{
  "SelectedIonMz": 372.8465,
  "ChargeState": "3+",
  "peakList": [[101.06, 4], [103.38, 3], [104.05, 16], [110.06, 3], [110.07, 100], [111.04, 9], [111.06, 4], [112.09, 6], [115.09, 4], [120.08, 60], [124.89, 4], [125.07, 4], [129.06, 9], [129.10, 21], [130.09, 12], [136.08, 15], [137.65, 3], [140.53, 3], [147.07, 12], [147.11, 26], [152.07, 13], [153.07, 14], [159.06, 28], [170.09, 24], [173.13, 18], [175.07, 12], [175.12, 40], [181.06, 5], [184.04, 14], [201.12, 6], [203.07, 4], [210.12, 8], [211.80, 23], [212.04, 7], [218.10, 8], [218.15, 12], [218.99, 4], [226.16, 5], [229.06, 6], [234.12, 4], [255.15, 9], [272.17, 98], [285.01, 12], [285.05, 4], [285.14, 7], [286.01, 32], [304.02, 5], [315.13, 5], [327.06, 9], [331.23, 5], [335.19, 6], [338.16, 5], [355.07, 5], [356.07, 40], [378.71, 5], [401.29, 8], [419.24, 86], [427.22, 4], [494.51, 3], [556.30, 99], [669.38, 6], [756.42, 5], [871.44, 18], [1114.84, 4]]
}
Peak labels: imm. M 104.05 | imm. H 110.07 | imm. R-NH3 112.09 | imm. F 120.08 | SL-CO internal 173.13 | DS-CO internal 175.07 | y1 175.12 | SL internal 201.12 | DS internal 203.07 | y3²⁺ 210.12 | a2 218.10 | b2-NH3 229.06 | y2-NH3 255.15 | y2 272.17 | HF internal 285.14 | y5²⁺ 335.19 | y6²⁺ 378.71 | y3 419.24 | y7-H2O²⁺ 427.22 | y4 556.30 | y5 669.38 | y6 756.42 | y7 871.44
Best match: NMDSLHFPR
Confidence in the match: confident
Mods: none | Elemental formula: C48H73N15O14S | Precursor error: -0.5 ppm | Backbone bonds with an ion: 7 of 8 | Taxon: Bacillus subtilis

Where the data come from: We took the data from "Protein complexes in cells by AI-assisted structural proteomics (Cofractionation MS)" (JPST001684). The sample is from Bacillus subtilis subsp. subtilis str. 168. Conditions of this sample: strain: 168. Proteins were proteolysed with trypsin. The instrument used was Q Exactive.